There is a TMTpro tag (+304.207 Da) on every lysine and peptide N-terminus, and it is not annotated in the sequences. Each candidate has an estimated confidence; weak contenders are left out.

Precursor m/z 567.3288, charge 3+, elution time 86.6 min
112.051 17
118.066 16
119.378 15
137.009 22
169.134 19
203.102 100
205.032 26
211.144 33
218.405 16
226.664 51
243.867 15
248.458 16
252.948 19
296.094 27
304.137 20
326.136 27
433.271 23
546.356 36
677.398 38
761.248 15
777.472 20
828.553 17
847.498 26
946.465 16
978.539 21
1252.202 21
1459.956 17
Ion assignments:
mz,ion
203.102,y2
433.271,b1
546.356,b2
677.398,b3
847.498,b5
978.539,b6
Leading candidate: QLMVAMPLLPVPS
Reliability: high
Modifications: only the fixed ones
Calculated mass: 1698.9737 Da
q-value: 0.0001
Protein match: PIH1 domain-containing protein 1 (PIH1D1, Q9NWS0)
Observed mass: 1698.965 Da
Order not shown by the fragments: V4-A5, P7-V11, P12-S13

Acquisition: Taxon: Homo sapiens. Recorded for this sample: strain: LNCaP; material: nuclear lysate. Protein digestion was performed with trypsin. Mass spectrometer Orbitrap Exploris 480, fragmentation HCD.